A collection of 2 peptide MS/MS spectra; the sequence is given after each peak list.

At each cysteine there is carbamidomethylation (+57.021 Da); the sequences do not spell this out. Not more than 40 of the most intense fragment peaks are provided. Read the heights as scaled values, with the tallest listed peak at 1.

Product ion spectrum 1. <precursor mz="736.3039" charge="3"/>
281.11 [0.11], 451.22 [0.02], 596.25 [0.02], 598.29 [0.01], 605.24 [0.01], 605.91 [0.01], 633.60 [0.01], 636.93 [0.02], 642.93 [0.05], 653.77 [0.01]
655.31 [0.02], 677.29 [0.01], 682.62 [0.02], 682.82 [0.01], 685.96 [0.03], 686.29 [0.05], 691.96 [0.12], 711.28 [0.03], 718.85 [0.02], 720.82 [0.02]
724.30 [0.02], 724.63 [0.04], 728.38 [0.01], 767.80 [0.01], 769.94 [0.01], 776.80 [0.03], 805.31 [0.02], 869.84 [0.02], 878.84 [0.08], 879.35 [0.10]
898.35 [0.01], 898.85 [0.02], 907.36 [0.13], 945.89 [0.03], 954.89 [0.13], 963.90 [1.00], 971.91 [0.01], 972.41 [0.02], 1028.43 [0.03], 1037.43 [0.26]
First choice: EKKEESEESDDDMGFGLFD
Assignment confidence: 99%
Annotated peaks: 281.11: y2, 451.22: y4, 596.25: b10(2+), 598.29: y5, 653.77: b11(2+), 655.31: y6, 711.28: b12(2+), 767.80: b13-H2O(2+), 776.80: b13(2+), 805.31: b14(2+), 869.84: b15-H2O(2+), 878.84: b15(2+), 879.35: b15(2+) isotope, 898.35: b16-H2O(2+), 898.85: b16-H2O(2+) isotope, 907.36: b16(2+), 954.89: b17-H2O(2+), 963.90: b17(2+), 972.41: b8-NH3, 1028.43: b18-H2O(2+), 1037.43: b18(2+)

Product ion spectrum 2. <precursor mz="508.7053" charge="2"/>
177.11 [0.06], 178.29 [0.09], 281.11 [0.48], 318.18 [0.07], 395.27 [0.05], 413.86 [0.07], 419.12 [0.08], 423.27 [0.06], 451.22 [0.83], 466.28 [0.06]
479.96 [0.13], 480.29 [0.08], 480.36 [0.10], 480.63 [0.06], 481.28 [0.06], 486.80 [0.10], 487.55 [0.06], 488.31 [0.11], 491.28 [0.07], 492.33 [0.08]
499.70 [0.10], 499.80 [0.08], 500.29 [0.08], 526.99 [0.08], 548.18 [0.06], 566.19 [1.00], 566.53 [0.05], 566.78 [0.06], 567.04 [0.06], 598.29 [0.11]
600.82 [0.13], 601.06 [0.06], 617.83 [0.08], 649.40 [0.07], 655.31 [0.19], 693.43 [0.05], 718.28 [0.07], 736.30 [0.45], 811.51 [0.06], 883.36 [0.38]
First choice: DDMGFGLFD
Assignment confidence: 99%
Annotated peaks: 281.11: y2, 419.12: b4, 451.22: y4, 499.70: precursor-H2O(2+), 548.18: b5-H2O, 566.19: b5, 598.29: y5, 655.31: y6, 718.28: b7-H2O, 736.30: b7, 883.36: b8

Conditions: The study's record names Homo sapiens and Severe acute respiratory syndrome coronavirus 2. No digest: the peptides were measured without adding a protease. Setup: Orbitrap Fusion Lumos, CID.